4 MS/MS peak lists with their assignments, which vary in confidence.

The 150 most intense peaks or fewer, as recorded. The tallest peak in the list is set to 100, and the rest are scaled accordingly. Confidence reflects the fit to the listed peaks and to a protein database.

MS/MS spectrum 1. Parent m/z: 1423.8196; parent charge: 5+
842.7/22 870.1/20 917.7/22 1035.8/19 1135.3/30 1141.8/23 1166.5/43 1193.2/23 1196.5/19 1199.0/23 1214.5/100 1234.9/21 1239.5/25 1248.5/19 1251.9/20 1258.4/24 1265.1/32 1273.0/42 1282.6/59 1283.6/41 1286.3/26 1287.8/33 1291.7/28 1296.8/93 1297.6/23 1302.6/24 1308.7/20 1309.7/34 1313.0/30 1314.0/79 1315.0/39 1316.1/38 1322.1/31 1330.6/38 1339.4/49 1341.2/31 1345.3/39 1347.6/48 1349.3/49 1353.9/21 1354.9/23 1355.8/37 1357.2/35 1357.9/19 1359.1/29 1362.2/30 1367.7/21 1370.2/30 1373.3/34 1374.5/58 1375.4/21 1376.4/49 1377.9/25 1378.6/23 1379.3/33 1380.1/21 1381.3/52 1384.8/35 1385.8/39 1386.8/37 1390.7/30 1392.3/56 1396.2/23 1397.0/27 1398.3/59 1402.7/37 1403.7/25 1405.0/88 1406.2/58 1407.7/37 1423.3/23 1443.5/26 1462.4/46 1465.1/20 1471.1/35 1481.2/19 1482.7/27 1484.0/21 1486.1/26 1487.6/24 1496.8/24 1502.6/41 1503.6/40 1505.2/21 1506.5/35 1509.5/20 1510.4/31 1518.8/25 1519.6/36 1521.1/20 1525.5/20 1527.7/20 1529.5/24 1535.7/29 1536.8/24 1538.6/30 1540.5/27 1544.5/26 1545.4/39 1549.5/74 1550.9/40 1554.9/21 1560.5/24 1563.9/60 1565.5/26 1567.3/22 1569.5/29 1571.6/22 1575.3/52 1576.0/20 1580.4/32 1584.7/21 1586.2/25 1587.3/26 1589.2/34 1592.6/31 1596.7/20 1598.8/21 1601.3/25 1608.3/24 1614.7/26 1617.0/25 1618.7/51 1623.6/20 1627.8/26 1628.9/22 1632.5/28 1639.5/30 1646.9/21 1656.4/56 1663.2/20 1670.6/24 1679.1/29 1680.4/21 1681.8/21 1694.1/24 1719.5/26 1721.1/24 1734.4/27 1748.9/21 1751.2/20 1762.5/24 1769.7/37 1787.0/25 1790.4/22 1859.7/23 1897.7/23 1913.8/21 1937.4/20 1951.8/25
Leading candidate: not identified

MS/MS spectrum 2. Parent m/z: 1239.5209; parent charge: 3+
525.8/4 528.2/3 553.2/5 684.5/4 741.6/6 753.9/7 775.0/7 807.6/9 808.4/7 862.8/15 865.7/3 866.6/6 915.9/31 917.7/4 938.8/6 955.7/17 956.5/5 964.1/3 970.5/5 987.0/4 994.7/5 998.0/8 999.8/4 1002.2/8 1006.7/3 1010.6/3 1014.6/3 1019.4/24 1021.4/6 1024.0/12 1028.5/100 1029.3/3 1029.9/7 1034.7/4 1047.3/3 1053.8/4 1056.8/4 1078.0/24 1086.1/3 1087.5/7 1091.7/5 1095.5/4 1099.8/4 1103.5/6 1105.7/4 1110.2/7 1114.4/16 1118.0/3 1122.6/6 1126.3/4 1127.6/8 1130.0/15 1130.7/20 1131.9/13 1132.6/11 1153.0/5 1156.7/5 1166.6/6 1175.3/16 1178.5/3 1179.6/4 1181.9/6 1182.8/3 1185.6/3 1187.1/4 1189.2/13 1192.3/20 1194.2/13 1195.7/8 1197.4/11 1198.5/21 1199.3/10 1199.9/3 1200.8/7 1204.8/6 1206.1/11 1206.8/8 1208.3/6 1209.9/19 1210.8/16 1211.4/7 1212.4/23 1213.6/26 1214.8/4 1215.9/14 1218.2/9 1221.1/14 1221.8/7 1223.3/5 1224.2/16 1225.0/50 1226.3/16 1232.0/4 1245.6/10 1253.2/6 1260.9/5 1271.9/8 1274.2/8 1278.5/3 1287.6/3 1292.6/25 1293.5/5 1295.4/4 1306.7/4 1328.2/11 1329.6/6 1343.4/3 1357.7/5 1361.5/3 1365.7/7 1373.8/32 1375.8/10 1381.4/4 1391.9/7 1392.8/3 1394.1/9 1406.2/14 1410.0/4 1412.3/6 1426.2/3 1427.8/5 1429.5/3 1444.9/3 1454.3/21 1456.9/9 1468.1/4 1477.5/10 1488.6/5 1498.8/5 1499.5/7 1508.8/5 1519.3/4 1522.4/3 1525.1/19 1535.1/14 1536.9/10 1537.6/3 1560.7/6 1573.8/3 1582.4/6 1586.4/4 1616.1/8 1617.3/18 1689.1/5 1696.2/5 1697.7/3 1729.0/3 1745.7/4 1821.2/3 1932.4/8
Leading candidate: unassigned

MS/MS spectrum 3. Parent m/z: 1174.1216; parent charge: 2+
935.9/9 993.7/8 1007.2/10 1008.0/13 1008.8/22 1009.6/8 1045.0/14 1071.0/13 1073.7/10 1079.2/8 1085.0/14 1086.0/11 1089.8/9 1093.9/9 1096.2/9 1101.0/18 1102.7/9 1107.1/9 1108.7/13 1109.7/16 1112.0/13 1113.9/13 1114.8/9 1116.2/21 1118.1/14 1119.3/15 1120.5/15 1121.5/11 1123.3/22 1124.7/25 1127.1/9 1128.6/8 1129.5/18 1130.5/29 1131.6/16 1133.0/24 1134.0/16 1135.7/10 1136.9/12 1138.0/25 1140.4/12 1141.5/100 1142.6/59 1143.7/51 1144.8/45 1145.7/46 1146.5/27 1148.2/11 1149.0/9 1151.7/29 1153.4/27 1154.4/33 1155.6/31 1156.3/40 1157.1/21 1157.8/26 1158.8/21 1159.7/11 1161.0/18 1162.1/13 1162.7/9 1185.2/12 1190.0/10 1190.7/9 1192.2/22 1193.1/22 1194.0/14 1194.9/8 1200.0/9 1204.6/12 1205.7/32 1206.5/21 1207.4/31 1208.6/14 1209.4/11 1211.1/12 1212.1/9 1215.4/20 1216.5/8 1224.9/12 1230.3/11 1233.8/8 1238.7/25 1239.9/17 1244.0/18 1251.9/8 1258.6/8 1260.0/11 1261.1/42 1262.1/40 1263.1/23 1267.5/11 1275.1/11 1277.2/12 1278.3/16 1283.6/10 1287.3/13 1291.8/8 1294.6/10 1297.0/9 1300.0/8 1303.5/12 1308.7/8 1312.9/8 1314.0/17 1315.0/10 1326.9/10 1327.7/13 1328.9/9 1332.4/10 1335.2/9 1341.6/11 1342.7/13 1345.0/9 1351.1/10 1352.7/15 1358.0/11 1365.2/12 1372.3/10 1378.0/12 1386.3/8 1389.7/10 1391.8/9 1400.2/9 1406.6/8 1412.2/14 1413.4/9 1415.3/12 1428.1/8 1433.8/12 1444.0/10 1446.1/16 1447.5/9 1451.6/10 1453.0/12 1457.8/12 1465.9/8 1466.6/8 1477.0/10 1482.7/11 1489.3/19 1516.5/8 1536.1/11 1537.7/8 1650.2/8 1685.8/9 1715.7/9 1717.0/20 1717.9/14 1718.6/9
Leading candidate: no peptide assigned

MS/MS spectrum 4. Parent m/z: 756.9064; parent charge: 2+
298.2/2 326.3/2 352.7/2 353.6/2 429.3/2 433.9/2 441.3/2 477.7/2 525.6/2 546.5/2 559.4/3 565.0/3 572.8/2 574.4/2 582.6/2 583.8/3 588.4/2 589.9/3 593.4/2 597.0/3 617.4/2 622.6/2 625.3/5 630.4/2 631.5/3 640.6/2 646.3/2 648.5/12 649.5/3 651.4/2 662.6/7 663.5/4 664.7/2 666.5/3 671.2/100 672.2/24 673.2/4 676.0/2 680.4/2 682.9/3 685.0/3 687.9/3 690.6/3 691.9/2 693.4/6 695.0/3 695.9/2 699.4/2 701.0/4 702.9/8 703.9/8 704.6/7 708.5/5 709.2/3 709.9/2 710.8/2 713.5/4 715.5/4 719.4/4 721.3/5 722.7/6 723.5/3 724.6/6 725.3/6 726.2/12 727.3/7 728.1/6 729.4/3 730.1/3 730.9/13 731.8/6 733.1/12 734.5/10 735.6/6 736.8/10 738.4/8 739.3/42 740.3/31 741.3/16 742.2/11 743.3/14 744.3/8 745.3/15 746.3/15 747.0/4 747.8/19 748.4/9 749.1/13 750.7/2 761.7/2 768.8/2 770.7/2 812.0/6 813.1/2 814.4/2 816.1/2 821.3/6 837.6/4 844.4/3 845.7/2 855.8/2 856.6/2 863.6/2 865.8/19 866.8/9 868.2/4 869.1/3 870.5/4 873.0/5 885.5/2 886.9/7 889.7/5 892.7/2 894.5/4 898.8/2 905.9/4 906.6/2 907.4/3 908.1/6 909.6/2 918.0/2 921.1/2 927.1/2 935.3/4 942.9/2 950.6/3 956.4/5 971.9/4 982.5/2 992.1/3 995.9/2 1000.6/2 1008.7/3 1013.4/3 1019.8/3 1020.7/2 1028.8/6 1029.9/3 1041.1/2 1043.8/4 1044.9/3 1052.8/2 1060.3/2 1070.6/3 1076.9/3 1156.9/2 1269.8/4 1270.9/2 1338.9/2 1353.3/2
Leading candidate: unidentified

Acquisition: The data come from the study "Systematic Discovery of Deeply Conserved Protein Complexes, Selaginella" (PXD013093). The sample was taken from Selaginella moellendorffii. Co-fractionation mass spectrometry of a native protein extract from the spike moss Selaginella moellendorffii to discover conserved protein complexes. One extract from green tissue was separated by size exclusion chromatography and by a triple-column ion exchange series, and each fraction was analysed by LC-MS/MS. Proteins were cut into peptides with trypsin. The instrument in this experiment was Orbitrap Fusion Lumos. MS2 resolution: low (0.5 m/z tolerance).